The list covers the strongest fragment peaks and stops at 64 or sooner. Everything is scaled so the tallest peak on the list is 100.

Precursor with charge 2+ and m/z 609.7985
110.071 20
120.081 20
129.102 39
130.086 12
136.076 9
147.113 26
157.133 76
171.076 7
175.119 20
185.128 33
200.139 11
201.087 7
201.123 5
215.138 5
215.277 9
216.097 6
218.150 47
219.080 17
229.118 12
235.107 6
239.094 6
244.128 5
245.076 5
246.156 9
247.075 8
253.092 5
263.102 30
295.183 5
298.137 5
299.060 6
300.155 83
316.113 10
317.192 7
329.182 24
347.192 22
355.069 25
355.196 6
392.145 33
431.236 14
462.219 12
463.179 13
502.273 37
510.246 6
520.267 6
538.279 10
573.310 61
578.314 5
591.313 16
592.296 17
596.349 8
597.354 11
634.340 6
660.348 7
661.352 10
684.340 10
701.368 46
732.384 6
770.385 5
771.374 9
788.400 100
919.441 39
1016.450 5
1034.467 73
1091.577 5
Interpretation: ALDMSQAANAAR (very high)
PTMs: none | Elemental formula: C48H83N17O18S | Calculated mass: 1217.5823 Da | Precursor error: +0.1 ppm | Explained intensity: 56% | Backbone bonds with an ion: 10 of 11 | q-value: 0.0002 | Neutral mass: 1217.582 Da | Order not shown by the fragments: A1-L2
Identified fragments:
- y8, 788.400
- b3, 300.155
- a2, 157.133
- y10, 1034.467
- y6, 573.310
- y7, 701.368
- y9, 919.441
- y5, 502.273
- b2, 185.128
- y1, 175.119
- MS internal, 219.080
- y4, 431.236
- LD internal, 229.118
- y7-NH3, 684.340
- y8-NH3, 771.374
- y2, 246.156
- DM internal, 247.075
- y3, 317.192
- SQ internal, 216.097
- y10-H2O, 1016.450
- LD-CO internal, 201.123
- y8-H2O, 770.385

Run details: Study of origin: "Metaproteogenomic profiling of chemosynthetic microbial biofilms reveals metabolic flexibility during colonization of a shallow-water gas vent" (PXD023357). Metaproteogenomic study of filamentous chemosynthetic microbial biofilms at a shallow-water CO2/H2S gas vent, comparing a young biofilm (grown 4 days on glass slides) with an established filament community on rocks. One sample of each stage was analysed by label-free metaproteomics, with metagenomes used for protein identification. Conditions of this sample: organism: microbial mat metagenome (Epsilon- and Gammaproteobacteria); material: filamentous microbial biofilm; setting: shallow-water marine gas vent, about 3 m depth; extract: total protein, Laemmli buffer and urea, in-gel trypsin digest; method: label-free nanoLC-MS/MS, C18, Q Exactive HF, data-dependent acquisition. The proteins were cleaved with trypsin.